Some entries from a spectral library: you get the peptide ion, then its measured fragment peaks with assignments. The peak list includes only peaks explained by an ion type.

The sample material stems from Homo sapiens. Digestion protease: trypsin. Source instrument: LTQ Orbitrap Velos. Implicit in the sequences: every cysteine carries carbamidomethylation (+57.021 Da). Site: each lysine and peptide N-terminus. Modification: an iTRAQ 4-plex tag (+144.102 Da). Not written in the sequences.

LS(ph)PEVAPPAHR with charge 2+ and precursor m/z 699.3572
```text
m/z 110.071, intensità 25 (immonium H)
m/z 145.108, intensità 46 (cleaved tag)
m/z 158.092, intensità 9 (y1-NH3)
m/z 175.119, intensità 64 (y1)
m/z 227.102, intensità 8 (int PE)
m/z 230.199, intensità 13 (a1)
m/z 258.194, intensità 14 (b1)
m/z 266.150, intensità 10 (int APP)
m/z 295.152, intensità 9 (y2-NH3)
m/z 312.179, intensità 9 (y2)
m/z 327.215, intensità 100 (b2-H3PO4)
m/z 403.209, intensità 15 (int PPAH)
m/z 424.268, intensità 13 (b3-H3PO4)
m/z 463.241, intensità 11 (y4-NH3)
m/z 480.268, intensità 13 (y4)
m/z 553.310, intensità 28 (b4-H3PO4)
m/z 560.294, intensità 35 (y5-NH3)
m/z 577.321, intensità 65 (y5)
m/z 648.358, intensità 36 (y6)
m/z 650.368, intensità 18 (precursor-H3PO4^2+)
m/z 652.379, intensità 20 (b5-H3PO4)
m/z 723.419, intensità 19 (b6-H3PO4)
m/z 747.427, intensità 25 (y7)
m/z 973.521, intensità 17 (y9)
```
Est. probability: 0.99